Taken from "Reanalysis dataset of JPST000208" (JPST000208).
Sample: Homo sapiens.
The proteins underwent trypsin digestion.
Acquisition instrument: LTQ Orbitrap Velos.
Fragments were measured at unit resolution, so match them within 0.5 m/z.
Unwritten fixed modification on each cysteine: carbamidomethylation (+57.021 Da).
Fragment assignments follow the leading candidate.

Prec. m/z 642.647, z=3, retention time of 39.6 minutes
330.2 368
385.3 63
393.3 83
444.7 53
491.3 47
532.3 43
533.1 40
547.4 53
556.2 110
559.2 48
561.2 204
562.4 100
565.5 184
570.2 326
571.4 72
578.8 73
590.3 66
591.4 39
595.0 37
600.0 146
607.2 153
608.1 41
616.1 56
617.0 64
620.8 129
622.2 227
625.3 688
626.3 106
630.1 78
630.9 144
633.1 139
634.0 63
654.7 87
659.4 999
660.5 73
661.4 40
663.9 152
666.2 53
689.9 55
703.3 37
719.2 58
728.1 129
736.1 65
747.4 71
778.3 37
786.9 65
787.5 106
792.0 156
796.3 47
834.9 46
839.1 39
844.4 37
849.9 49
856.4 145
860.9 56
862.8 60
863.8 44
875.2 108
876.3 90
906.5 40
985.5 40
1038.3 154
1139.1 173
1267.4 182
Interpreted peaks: 659.4 y5 | 330.2 y5²⁺ | 444.7 y7²⁺ +TQ | 590.3 y9²⁺ +KY | 663.9 y10²⁺ +F | 728.1 y11²⁺ +Q | 792.0 y12²⁺ +Q | 856.4 y13²⁺ +E | 600.0 b5 | 747.4 b6 +F | 875.2 b7 +K | 1038.3 b8 +Y | 1139.1 b9 +T | 570.2 b9²⁺ | 1267.4 b10 +Q | 796.3 b13²⁺ +PNI | 654.7 y10-H2O²⁺ | 561.2 b9-H2O²⁺ | 625.3 b10-H2O²⁺ | 787.5 b13-H2O²⁺ or y6 | 660.5 y5+i
Call: DVEQQFKYTQPNICR
Confidence: 0.99
Alternatives: none in contention
Modifications: only the fixed ones
Calculated monoisotopic mass: 1924.9101 Da
Matched intensity: 59%
Species: Homo sapiens
Measured neutral mass: 1924.919 Da